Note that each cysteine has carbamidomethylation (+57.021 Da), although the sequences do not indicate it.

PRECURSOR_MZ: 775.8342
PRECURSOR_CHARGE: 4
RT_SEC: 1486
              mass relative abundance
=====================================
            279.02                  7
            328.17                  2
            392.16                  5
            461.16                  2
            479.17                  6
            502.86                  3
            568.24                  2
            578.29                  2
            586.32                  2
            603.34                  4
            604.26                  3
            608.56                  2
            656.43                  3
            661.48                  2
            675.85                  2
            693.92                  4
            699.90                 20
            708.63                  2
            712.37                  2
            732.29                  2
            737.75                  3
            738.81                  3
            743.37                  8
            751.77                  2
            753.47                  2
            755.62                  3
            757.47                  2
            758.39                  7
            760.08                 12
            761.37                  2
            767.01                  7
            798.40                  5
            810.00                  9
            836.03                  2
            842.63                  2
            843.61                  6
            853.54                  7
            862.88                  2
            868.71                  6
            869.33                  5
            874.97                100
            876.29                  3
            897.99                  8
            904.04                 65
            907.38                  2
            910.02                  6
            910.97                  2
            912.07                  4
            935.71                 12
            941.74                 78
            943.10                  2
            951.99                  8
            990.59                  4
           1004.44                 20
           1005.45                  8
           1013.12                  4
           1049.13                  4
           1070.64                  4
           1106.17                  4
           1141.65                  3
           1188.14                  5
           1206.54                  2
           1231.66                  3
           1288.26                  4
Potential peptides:
1. M[Oxidation]MLSPDQAADSDHPSSAHSDPESLGGTDTK [55%]
2. MM[Oxidation]LSPDQAADSDHPSSAHSDPESLGGTDTK [45%]
The fragments leave the site open.
Assignments for the first candidate: y6 = 578.29, y9 = 907.38, y10 = 1004.44, y12 = 1206.54, y18 2+ = 912.07, y20 2+ = 1013.12, y21 2+ = 1070.64, y22 2+ = 1106.17, y23 2+ = 1141.65, y26 3+ = 874.97, y27 3+ = 904.04, y28 3+ = 941.74, b2 = 279.02, b3 = 392.16, b4 = 479.17, b20 2+ = 1049.13, b20 3+ = 699.90, b28 3+ = 951.99, y28-H2O 3+ = 935.71, b4-H2O = 461.16, y10 isotope = 1005.45

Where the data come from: Conditions of this sample: run type: standard; material: synthetic tryptic peptide pool. Fragmentation was carried out by CID, with Orbitrap Fusion ETD as the instrument. Fragments were measured at unit resolution, so match them within 0.5 m/z. Sample: chemically synthesised peptides.